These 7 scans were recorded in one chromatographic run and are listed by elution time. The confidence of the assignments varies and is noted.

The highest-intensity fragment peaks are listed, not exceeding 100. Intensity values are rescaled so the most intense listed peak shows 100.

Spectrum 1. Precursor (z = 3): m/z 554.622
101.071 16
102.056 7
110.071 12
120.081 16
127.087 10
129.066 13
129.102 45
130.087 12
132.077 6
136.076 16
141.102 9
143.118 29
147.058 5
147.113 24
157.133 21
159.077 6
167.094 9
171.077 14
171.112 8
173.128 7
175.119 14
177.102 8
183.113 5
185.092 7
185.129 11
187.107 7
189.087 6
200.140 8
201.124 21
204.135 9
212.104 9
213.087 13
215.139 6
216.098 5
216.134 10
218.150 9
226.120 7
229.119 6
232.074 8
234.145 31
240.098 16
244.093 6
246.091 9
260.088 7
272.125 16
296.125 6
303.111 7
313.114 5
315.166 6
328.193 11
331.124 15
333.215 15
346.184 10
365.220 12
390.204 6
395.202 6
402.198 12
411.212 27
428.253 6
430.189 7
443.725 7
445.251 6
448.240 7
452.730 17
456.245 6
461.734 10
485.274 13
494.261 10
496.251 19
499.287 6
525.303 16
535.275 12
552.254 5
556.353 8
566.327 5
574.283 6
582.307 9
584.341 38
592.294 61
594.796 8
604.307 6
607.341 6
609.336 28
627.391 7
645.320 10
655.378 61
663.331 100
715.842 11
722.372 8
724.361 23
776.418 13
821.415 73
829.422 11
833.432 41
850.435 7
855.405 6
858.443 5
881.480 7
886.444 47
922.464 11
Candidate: unidentified

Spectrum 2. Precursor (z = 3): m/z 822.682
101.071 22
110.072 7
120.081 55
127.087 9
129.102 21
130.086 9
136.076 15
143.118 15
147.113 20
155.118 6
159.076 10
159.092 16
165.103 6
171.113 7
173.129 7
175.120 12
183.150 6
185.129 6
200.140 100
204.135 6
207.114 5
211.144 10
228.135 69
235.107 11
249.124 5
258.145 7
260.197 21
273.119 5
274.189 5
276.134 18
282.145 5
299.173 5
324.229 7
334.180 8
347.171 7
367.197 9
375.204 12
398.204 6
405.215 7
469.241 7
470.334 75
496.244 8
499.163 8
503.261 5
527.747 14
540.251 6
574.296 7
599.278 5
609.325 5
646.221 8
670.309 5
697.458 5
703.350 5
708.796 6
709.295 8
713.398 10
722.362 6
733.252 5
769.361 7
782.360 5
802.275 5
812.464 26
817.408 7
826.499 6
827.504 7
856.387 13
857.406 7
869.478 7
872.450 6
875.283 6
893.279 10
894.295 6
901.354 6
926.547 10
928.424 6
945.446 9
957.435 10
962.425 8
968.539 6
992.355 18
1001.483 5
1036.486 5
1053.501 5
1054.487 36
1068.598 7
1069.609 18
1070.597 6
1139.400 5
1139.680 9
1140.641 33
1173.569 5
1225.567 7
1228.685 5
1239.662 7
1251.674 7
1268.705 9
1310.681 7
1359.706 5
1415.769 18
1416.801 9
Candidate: MDHDFSC[Carbamidomethyl]VFTGNPTSC[Carbamidomethyl]IEGYK via the M+1 peak, 98%
Chemical formula: C105H153N27O36S3
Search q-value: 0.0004
Protein match: Uncharacterized protein (LOC102148236, A0A9L0RG39)
Peak labels:
ion	m/z
y_1+	147.113
y_3+	367.197
y_4+	496.244
y_5+	609.325
y_6+	769.361
y_7+	856.387
y_8+	957.435
y_9+	1054.487
y_9++	527.747
y_11+	1225.567
b_4+	499.163
b_5+	646.221
b_6+	733.252
b_7+	893.279
b_8+	992.355
y_1-H2O+	129.102
y_1-NH3+	130.086
y_9-H2O+	1036.486
b_7-H2O+	875.283
int. TGN	273.119
int. VFTG	405.215
H immonium	110.072
F immonium	120.081
Y immonium	136.076

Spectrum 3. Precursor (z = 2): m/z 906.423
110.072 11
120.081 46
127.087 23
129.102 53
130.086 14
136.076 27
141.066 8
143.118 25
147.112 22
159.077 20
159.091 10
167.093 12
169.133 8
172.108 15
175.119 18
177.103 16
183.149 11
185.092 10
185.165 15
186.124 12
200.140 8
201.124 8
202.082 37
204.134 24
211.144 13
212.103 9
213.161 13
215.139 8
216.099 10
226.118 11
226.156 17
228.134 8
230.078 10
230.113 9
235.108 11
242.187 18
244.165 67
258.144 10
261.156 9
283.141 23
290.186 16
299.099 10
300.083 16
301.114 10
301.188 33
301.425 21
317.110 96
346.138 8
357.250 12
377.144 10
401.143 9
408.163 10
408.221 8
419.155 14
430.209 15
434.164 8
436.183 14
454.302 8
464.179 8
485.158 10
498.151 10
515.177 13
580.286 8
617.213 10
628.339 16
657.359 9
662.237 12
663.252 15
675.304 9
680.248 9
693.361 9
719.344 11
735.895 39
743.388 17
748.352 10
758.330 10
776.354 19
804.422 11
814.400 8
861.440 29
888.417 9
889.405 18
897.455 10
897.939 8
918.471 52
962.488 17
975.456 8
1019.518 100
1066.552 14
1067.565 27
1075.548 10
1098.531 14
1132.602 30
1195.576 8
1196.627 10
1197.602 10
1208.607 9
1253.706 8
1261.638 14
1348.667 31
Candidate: SNDFSEITGGFD[Carbamidomethyl]QLPK, 75%
Peak labels:
ion	m/z
y_1+	147.112
y_2+	244.165
y_3+	357.250
y_5+	657.359
y_6+	804.422
y_7+	861.440
y_8+	918.471
y_9+	1019.518
y_10+	1132.602
y_11+	1261.638
y_12+	1348.667
b_2+	202.082
b_3+	317.110
b_4+	464.179
b_6+	680.248
y_1-H2O+	129.102
y_1-NH3+	130.086
y_2-H2O+	226.156
b_3-H2O+	299.099
b_3-NH3+	300.083
b_6-H2O+	662.237
a_4+	436.183
int. TGG	216.099
int. NDF	377.144
int. GGFD[Carbamidomethyl]	434.164
F immonium	120.081

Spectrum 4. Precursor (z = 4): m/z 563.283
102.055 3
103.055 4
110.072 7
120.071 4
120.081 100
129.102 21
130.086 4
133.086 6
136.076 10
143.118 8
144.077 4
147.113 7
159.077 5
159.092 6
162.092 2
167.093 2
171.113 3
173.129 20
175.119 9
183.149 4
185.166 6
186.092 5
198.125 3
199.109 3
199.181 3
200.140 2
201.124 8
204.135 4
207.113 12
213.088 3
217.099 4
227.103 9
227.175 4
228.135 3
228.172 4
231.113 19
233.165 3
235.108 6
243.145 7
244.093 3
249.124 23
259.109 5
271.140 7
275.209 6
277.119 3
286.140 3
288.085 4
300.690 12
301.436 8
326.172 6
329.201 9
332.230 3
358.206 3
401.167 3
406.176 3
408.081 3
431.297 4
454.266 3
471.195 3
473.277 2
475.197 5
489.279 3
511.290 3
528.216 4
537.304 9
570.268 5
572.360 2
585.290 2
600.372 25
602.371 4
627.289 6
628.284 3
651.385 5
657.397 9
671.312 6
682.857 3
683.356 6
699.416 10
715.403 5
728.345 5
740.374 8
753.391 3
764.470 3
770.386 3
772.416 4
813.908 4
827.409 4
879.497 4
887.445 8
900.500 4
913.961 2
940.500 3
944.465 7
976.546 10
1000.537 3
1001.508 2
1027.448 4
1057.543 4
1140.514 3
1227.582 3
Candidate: EFFSLFDHAVLGD[Carbamidomethyl]DPEVKK, 55% / EFFSLFDHAVLGDD[Carbamidomethyl]PEVKK, 10%
Same sequence; the site is what is uncertain.
Peak labels (top candidate):
ion	m/z
y_1+	147.113
y_2+	275.209
y_5+	600.372
y_5++	300.690
y_6+	715.403
y_6++	358.206
y_7+	887.445
y_8+	944.465
y_9+	1057.543
y_12++	682.857
y_13++	740.374
y_14++	813.908
y_16++	913.961
b_2+	277.119
y_1-H2O+	129.102
y_1-NH3+	130.086
b_2-H2O+	259.109
b_3-H2O+	406.176
a_1+	102.055
a_2+	249.124
int. PEV	326.172
int. PEVK	454.266
int. FDHA	471.195
H immonium	110.072
F immonium	120.081

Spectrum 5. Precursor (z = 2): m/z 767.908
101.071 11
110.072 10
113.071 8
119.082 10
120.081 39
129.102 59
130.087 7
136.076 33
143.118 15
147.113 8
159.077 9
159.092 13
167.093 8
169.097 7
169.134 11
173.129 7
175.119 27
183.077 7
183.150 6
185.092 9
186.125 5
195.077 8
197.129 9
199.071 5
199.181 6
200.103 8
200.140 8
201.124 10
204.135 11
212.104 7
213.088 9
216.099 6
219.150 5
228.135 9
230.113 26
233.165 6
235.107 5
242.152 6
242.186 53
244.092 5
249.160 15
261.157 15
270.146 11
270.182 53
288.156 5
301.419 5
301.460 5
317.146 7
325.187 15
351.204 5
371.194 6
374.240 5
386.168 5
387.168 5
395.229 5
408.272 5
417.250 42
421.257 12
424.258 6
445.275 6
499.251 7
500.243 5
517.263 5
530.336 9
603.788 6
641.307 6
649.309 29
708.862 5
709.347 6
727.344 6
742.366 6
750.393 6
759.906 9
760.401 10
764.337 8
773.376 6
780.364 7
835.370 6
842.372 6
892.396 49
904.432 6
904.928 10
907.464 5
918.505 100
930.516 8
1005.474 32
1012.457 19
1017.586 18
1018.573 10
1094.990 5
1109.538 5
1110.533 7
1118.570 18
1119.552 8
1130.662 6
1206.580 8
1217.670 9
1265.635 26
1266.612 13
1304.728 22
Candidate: [Carbamidomethyl]-VLFLLGADGGC[Carbamidomethyl]VTR, 70%
Peak labels:
ion	m/z
y_1+	175.119
y_6+	649.309
y_7+	764.337
y_8+	835.370
y_9+	892.396
y_10+	1005.474
y_11+	1118.570
y_12+	1265.635
b_2+	270.182
b_3+	417.250
b_4+	530.336
a_1+	129.102
a_2+	242.186
int. LGA	242.152
int. GAD	244.092
F immonium	120.081

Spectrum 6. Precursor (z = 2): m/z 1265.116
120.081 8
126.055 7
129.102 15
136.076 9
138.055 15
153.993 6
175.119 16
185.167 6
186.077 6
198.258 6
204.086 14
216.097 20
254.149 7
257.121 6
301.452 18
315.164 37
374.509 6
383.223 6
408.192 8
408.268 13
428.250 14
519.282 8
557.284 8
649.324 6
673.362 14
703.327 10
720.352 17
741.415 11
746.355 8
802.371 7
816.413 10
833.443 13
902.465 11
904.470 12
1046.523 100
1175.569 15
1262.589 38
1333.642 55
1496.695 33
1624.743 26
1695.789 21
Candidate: TNVLYELAQYASEPFEQEQLR via the M+1 peak, 99%
Chemical formula: C113H170N28O38
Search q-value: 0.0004
Protein match: NADPH--cytochrome P450 reductase (POR, A0A9L0S2P0)
Peak labels:
ion	m/z
y_1+	175.119
y_5+	673.362
y_8+	1046.523
y_9+	1175.569
y_10+	1262.589
y_11+	1333.642
y_12+	1496.695
y_13+	1624.743
y_14+	1695.789
b_2+	216.097
b_3+	315.164
b_4+	428.250
b_6+	720.352
b_7+	833.443
b_8+	904.470
b_6-NH3+	703.327
b_7-NH3+	816.413
int. LYEL	519.282
F immonium	120.081
Y immonium	136.076

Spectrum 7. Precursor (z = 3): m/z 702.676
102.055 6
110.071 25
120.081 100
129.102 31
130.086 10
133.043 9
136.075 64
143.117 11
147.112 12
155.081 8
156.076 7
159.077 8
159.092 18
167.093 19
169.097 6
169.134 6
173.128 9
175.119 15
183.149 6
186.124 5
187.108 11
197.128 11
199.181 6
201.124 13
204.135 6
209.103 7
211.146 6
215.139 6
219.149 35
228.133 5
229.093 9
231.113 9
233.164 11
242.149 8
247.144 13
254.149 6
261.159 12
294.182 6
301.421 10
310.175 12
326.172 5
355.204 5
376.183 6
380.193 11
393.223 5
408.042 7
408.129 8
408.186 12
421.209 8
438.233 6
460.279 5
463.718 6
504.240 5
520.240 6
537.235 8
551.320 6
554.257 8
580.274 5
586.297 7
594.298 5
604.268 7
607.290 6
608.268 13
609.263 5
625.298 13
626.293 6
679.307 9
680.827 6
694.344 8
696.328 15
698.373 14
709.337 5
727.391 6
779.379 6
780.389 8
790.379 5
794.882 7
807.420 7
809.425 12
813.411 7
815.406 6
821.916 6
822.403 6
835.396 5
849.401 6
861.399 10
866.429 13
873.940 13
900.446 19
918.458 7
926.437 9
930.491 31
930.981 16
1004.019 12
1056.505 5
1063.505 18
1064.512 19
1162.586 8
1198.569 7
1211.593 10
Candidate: [Carbamidomethyl]-NGPVEAAFTVYSDFLQYK, 45% / NGPVE[Carbamidomethyl]AAFTVYSDFLQYK, 5%
Same sequence; the site is what is uncertain.
Peak labels (top candidate):
ion	m/z
y_1+	147.112
y_2+	310.175
y_3+	438.233
y_4+	551.320
y_6+	813.411
y_7+	900.446
y_8+	1063.505
y_9+	1162.586
y_15+++	594.298
b_2+	229.093
b_5+	554.257
b_6+	625.298
b_7+	696.328
y_1-H2O+	129.102
y_1-NH3+	130.086
y_3-NH3+	421.209
b_4-NH3+	408.186
b_5-NH3+	537.235
b_6-H2O+	607.290
b_6-NH3+	608.268
b_7-NH3+	679.307
b_9-H2O+	926.437
int. GPV	254.149
int. PVE	326.172
E immonium	102.055
F immonium	120.081
Y immonium	136.075
y_8+ 13C	1064.512

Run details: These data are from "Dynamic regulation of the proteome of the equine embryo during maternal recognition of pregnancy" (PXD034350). Organism(s): Equus caballus. Recorded for this sample: material: embryo (conceptus). Enzyme used for proteolysis: trypsin. Instrument: Q Exactive HF (fragmentation by HCD).